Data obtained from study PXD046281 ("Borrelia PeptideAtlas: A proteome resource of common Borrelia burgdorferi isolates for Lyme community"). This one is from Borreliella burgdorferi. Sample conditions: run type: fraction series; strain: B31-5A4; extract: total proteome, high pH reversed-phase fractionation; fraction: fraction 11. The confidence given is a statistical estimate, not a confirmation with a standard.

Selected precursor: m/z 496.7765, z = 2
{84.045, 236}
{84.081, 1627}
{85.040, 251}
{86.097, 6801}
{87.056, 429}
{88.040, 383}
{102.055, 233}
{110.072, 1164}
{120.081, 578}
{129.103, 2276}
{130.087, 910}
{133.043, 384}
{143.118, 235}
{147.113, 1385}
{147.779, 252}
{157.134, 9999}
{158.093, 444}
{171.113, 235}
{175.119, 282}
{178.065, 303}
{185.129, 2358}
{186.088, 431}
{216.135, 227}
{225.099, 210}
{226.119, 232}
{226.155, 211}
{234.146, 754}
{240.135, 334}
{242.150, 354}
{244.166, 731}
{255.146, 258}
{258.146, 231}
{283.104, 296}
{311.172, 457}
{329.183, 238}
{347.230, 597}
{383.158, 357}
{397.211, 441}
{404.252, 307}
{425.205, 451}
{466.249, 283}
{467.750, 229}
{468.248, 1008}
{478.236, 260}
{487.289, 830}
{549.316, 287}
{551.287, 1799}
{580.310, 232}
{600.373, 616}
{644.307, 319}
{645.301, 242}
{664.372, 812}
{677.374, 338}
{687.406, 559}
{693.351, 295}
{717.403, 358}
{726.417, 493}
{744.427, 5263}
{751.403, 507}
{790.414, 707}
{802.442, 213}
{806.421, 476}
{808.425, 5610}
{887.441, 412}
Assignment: AIGSIGM(+15.99)TVK
Conf.: very strong, 99%
Runners-up: n/a
Error: +1.2 ppm | Share of listed intensity explained: 75% | Bond coverage: 6 of 9 | Neutral mass: 991.538 Da
Ion assignments:
147.113,y1+
347.230,y3+
551.287,y5+
664.372,y6+
751.403,y7+
808.425,y8+
185.129,b2+
242.150,b3+
329.183,b4+
129.103,y1-H2O+
130.087,y1-NH3+
487.289,y5-CH4SO+
600.373,y6-CH4SO+
687.406,y7-CH4SO+
744.427,y8-CH4SO+
790.414,y8-H2O+
311.172,b4-H2O+
157.134,a2+
143.118,internal IG-CO
171.113,internal IG
240.135,internal IGS-H2O
258.146,internal IGS
84.081,immonium K-NH3
86.097,immonium L/I